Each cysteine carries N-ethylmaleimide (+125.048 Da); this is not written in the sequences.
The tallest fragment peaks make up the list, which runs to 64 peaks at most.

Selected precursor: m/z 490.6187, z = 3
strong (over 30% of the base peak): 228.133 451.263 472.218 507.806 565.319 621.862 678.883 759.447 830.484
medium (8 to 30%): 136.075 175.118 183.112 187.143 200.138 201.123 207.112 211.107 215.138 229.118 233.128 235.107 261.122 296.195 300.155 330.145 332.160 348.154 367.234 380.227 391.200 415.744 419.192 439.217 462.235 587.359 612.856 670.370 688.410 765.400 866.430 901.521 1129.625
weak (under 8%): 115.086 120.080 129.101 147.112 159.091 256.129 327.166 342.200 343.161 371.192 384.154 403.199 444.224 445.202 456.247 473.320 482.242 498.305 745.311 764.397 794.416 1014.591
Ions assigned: 147.112 y_1, 473.320 y_4, 587.359 y_5, 688.410 y_6, 759.447 y_7, 380.227 y_7^2, 830.484 y_8, 415.744 y_8^2, 901.521 y_9, 451.263 y_9^2, 507.806 y_10^2, 1129.625 y_11, 565.319 y_11^2, 621.862 y_12^2, 678.883 y_13^2, 228.133 b_2, 456.247 b_4, 129.101 y_1-H2O, 612.856 y_12-H2O^2, 670.370 y_13-NH3^2, 211.107 b_2-NH3, 439.217 b_4-NH3, 200.138 a_2, 201.123 int LD-CO, 229.118 int LD, 300.155 int DLA, 342.200 int LDL, 343.161 int NLD, 371.192 int DLAA
Candidate: LNLDLAAATNGLRK, probability 99%
PTMs: none
Share of listed intensity explained: 60%
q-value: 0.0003
Order not fixed by the main ion series: G11-R13

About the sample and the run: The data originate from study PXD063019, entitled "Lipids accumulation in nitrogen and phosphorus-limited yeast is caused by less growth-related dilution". The study's record names Yarrowia lipolytica and Rhodotorula toruloides. The sample: strain: IFO0880; material: cells; method: label-free data-dependent acquisition, Orbitrap Fusion Lumos. Digestion: trypsin. Peptides were fragmented with HCD.